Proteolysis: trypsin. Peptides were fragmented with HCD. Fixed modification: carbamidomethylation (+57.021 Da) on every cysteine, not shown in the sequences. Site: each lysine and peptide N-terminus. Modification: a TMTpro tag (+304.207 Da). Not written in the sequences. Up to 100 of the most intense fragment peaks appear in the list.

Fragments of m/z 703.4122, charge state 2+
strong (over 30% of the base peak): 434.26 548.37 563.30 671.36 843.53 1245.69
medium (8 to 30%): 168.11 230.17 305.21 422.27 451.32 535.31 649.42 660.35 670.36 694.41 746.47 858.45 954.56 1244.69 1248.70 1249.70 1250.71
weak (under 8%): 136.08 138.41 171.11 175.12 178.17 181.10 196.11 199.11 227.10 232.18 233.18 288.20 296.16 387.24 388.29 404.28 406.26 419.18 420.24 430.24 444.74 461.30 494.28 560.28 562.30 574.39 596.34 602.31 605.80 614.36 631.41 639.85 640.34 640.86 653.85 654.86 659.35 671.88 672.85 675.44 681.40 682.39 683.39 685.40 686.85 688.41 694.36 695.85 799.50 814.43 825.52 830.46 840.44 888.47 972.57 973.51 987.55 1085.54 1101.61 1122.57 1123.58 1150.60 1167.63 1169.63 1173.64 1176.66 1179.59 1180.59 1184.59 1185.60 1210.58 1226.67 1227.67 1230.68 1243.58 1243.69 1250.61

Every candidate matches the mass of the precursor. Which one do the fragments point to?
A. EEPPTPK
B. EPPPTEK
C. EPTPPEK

It is A, EEPPTPK. Matched b and y ions stand at 11 for A, 4 for B and 3 for C.

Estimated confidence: very strong, 99%
Annotation: 171.11 is int PT-CO; 181.10 is int PT-H2O; 199.11 is int PT; 227.10 is int EP; 296.16 is int PPT; 305.21 is whole tag; 406.26 is a1; 422.27 is y5^2; 434.26 is b1; 451.32 is y1; 535.31 is a2; 548.37 is y2; 563.30 is b2; 631.41 is y3-H2O; 649.42 is y3; 660.35 is b3; 694.41 is p-H2O^2; 746.47 is y4; 825.52 is y5-H2O; 830.46 is a5; 840.44 is b5-H2O; 843.53 is y5; 858.45 is b5; 954.56 is y6-H2O; 972.57 is y6